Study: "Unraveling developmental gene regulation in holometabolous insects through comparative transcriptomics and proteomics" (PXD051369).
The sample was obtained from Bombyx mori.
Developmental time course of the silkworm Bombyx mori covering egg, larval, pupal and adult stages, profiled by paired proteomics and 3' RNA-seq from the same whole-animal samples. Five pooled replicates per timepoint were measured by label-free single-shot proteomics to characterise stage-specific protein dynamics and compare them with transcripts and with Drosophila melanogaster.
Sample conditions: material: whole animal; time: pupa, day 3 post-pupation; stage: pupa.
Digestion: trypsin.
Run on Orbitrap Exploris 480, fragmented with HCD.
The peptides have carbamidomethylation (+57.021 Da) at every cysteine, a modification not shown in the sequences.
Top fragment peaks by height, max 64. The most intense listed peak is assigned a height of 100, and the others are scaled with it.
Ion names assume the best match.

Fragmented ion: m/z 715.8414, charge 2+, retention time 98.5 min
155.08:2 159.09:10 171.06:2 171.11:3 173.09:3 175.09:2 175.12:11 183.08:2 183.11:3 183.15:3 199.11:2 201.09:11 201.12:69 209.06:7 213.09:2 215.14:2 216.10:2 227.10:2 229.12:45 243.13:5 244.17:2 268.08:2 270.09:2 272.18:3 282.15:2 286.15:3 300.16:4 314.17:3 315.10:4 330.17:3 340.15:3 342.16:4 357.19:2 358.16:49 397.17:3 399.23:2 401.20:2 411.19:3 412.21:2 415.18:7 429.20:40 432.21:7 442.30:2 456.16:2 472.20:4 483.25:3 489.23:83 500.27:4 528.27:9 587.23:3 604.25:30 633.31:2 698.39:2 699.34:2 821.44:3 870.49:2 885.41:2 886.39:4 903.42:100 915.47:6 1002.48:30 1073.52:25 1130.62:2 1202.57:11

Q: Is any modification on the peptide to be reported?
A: Negative.

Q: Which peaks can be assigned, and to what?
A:
ion	m/z
internal GP	155.08
Imm-W	159.09
internal AV	171.11
internal EA-28	173.09
y1	175.12
internal EA-18	183.08
internal EA	201.09
a2	201.12
internal LE-28	215.14
b2	229.12
internal LE	243.13
internal EAV-18	282.15
internal EAV	300.16
internal LEA	314.17
a3	330.17
b3-18	340.15
internal AVW	357.19
b3	358.16
a4	401.20
b4-18	411.19
y3-17	415.18
b4	429.20
y3	432.21
y4-17	472.20
y4	489.23
a5	500.27
b5	528.27
y5-17	587.23
y5	604.25
y7-18	885.41
y7-17	886.39
y7	903.42
y8	1002.48
y9	1073.52
y10	1202.57

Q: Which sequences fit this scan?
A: DLEAVWLDGPCR, probability 0.99

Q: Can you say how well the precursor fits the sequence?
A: Calculated m/z: 715.8403; error: +1.6 ppm.